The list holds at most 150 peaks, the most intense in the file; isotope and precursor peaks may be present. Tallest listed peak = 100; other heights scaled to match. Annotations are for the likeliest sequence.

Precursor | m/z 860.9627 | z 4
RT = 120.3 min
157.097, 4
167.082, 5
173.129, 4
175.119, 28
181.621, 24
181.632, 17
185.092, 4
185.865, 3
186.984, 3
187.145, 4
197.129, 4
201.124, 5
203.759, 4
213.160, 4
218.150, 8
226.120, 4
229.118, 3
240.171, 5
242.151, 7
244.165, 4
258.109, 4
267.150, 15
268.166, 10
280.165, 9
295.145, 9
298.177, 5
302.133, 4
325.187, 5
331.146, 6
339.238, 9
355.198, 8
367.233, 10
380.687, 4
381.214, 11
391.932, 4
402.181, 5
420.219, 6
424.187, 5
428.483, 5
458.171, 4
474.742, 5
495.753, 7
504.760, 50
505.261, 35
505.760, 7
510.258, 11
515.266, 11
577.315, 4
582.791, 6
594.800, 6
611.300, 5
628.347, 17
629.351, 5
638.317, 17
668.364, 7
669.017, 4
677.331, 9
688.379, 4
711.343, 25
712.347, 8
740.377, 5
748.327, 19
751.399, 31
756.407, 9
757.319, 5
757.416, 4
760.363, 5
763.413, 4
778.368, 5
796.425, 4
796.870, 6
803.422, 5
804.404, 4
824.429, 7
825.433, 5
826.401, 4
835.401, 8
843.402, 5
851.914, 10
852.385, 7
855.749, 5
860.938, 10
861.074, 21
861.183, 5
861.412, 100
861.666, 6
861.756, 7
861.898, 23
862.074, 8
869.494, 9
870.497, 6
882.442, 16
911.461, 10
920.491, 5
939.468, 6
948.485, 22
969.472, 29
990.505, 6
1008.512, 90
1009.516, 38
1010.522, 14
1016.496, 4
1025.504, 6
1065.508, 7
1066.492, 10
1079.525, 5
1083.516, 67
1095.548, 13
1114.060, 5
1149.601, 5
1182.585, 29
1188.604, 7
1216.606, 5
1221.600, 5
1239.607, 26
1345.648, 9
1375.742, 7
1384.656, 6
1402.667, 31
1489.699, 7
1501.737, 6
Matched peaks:
175.119	y1
420.219	y4
711.343	y7
824.429	y8
911.461	y9
1008.512	y10
504.760	y10(2+)
331.146	b3
402.181	b4
515.266	b5
628.347	b6
756.407	b7
869.494	b8
990.505	y10-18
495.753	y10-18(2+)
1149.601	y23-18(2+)
226.120	int(APG)
268.166	int(PGL)
280.165	int(PSL-18)
298.177	int(PSL)
302.133	int(TEA)
355.198	int(PSLG)
367.233	int(PGLV)
505.261	y10(2+) M+1
505.760	y10(2+) M+2
629.351	b6 M+1
712.347	y7 M+1
757.416	b7 M+1
825.433	y8 M+1
870.497	b8 M+1
1009.516	y10 M+1
1010.522	y10 M+2
Top candidate: AMQALLQIQQGLQTLQTEAPGLVPSLGSFGTSR
Reliability: probable, 90%
Alternatives: none close
Elemental formula: C150H250N42O48S | Error: +2.4 ppm | Explained intensity: 34% | Backbone bonds with an ion: 12 of 32

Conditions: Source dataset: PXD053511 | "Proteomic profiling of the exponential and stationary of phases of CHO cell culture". This one is from Cricetulus griseus. Digestion protease: trypsin. Fragment spectra were generated by HCD and measured on Orbitrap Eclipse.